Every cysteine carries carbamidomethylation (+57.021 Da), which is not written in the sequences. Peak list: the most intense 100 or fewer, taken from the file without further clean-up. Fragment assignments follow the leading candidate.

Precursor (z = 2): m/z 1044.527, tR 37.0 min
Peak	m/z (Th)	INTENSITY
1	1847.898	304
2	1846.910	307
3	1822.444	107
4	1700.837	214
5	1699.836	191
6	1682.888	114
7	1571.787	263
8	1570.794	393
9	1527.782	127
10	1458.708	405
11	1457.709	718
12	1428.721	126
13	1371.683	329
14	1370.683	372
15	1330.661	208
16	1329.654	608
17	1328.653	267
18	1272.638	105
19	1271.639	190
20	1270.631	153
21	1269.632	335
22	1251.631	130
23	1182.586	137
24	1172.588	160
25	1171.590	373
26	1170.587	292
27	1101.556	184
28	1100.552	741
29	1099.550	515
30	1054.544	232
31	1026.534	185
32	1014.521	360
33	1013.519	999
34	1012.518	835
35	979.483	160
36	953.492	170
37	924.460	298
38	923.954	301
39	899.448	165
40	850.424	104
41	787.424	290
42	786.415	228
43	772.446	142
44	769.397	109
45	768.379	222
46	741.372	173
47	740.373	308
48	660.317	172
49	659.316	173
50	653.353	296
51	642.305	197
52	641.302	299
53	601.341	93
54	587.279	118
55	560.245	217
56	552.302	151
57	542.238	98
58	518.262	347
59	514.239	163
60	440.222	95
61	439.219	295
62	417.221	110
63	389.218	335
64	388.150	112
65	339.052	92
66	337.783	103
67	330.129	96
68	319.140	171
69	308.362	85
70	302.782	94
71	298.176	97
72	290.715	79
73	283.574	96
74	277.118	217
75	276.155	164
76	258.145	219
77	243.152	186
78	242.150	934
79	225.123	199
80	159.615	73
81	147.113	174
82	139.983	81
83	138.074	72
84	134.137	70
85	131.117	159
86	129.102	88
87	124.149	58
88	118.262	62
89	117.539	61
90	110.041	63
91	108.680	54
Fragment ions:
mz,ion
147.11,y1
276.16,y2
439.22,y3
552.30,y4
653.35,y5
768.38,y6
953.49,y8
1054.54,y9
1269.63,y11
1370.68,y12
1457.71,y13
1570.79,y14
1699.84,y15
850.42,y15²⁺
1846.91,y16
923.95,y16²⁺
242.15,b2
389.22,b3
518.26,b4
129.10,y1-H2O
258.15,y2-H2O
1251.63,y11-H2O
979.48,y17-NH3²⁺
225.12,b2-NH3
277.12,internal FE
243.15,b2 iso1
440.22,y3 iso1
924.46,y16²⁺ iso1
1270.63,y11 iso1
1271.64,y11 iso2
1272.64,y11 iso3
1371.68,y12 iso1
1458.71,y13 iso1
1571.79,y14 iso1
1700.84,y15 iso1
1847.90,y16 iso1
What it could be:
* IQFELSTSQTGKDTLYEK (99%)
Modified residues: none
Chemical formula: C92H146N22O33
Calculated mass: 2087.0423 Da
Matched intensity: 46%
Bonds covered: 14 of 17

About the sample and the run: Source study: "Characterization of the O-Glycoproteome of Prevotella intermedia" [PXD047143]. Origin (species): Prevotella intermedia ATCC 25611 = DSM 20706. Experimental condition: strain: ATCC 25611. Enzymatic digestion was performed using trypsin. Run on Orbitrap Fusion Lumos.